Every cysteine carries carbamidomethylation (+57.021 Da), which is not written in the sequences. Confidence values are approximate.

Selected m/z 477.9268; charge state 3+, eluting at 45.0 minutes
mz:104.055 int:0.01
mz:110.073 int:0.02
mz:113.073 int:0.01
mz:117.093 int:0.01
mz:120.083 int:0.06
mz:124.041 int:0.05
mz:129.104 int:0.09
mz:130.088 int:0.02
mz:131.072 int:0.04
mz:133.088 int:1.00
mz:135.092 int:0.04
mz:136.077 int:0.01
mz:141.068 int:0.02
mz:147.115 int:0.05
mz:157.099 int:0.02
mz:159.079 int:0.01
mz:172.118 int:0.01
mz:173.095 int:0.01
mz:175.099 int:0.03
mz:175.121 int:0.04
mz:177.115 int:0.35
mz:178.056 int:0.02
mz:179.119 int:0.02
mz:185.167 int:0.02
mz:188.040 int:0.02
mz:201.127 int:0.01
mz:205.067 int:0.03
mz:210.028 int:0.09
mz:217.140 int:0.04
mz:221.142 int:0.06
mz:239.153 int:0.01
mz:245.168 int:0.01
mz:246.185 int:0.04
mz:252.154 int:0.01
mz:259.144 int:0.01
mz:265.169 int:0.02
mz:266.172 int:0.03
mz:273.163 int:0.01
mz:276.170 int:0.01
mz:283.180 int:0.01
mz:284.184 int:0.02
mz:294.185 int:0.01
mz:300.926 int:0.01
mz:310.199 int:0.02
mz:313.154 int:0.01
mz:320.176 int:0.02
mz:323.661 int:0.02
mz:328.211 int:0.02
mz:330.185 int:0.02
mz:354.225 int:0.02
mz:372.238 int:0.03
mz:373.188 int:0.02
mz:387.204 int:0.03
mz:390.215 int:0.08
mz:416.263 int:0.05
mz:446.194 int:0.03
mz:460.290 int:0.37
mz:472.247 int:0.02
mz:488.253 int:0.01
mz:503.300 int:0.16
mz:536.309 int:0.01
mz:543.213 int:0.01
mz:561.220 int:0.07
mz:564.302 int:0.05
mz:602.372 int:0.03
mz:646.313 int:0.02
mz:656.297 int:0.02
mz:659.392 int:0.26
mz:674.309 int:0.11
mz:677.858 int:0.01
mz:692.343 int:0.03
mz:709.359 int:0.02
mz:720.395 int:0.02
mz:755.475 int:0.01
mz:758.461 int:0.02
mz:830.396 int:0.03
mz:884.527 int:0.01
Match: DSKDDIVGVLNTR
Estimated probability: 0.99
Chemical formula: C59H102N18O23; Theoretical neutral mass: 1430.7365 Da; Precursor mass error: +15.4 ppm; Explained intensity: 23%; Cleavages seen: 9 of 12
Identified fragments: 175.121: y_1, 252.154: y_4²⁺, 259.144: y_2-NH3, 276.170: y_2, 313.154: b_3-H2O, 373.188: y_3-NH3, 390.215: y_3, 446.194: b_4, 472.247: precursor-NH3³⁺, 503.300: y_4, 543.213: b_5-H2O, 561.220: b_5, 602.372: y_5, 646.313: a_6, 656.297: b_6-H2O, 659.392: y_6, 674.309: b_6, 758.461: y_7, 830.396: b_8

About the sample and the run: Digested with trypsin. Spectra were acquired by HCD fragmentation; the instrument was Q Exactive HF-X.